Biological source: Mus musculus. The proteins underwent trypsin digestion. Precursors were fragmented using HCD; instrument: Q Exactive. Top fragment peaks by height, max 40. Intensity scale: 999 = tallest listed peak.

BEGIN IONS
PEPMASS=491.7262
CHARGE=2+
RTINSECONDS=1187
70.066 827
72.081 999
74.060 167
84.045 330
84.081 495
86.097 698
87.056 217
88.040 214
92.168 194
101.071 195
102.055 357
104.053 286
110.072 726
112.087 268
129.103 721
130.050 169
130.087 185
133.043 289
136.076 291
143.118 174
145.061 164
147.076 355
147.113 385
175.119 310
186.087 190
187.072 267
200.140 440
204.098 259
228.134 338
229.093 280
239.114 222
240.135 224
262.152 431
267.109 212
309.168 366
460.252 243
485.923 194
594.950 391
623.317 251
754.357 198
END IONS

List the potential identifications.
NNMYSTPR
How sure: 99%
Close rivals: -

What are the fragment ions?
70.066 is imm. P | 74.060 is imm. T | 87.056 is a1 | 104.053 is imm. M | 112.087 is imm. R-NH3 | 136.076 is imm. Y | 175.119 is y1 | 229.093 is b2 | 460.252 is y4 | 623.317 is y5 | 754.357 is y6

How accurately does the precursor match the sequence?
The calculated m/z comes out at 491.7242, for an error of +4.1 ppm.

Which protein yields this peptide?
Glutamate receptor ionotropic, NMDA 2A (Grin2a, P35436), residues 1436 to 1443.